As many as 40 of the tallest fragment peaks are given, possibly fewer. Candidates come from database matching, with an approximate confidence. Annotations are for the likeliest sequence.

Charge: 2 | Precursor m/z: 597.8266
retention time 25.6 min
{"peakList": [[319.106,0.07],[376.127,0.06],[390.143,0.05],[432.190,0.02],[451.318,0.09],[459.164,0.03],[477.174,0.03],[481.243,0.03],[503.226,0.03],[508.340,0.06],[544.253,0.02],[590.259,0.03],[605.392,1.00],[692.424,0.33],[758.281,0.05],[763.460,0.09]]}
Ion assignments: internal TGC(cam) at 319.11; internal GC(cam)AS at 376.13; internal TGC(cam)A at 390.14; b4+ at 432.19; y1+ at 451.32; b5+ at 503.23; y2+ at 508.34; b6+ at 590.26; y3+ at 605.39; y4+ at 692.42; y5+ at 763.46
Best match: ITGC(cam)ASPGK(tmtpro) - 99%
Modified residues: carbamidomethylation on C4 and a TMTpro tag on K9; Chemical formula: C44[13C]7H88N12[15N]2O16S; Intensity explained: 91%; Cleavages seen: 5 of 8; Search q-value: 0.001; Taxon: Homo sapiens; Measured neutral mass: 1193.639 Da; Residues whose order the peaks leave open: I1-C4

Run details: The sample was taken from Homo sapiens. The study asks how cancer-associated fibroblasts make EML4-ALK-driven non-small cell lung cancer cells resistant to ALK kinase inhibitors. Cell-type-specific labelling with amino acid precursors (CTAP) was combined with TMTpro 16-plex expression proteomics to compare cancer cells in monoculture and in coculture with fibroblasts, treated with vehicle (DMSO) or an ALK inhibitor, with 4 replicates each. All runs here are high-pH fractions of one multiplexed pool. Sample conditions: run type: fraction series; extract: whole proteome (no phospho-enrichment); tmt channels: vehicle (DMSO) or ALK inhibitor (AL1), monoculture or coculture with fibroblasts, 4 replicates each; fraction: 09. Protein cleavage by trypsin. Data were collected on Q Exactive.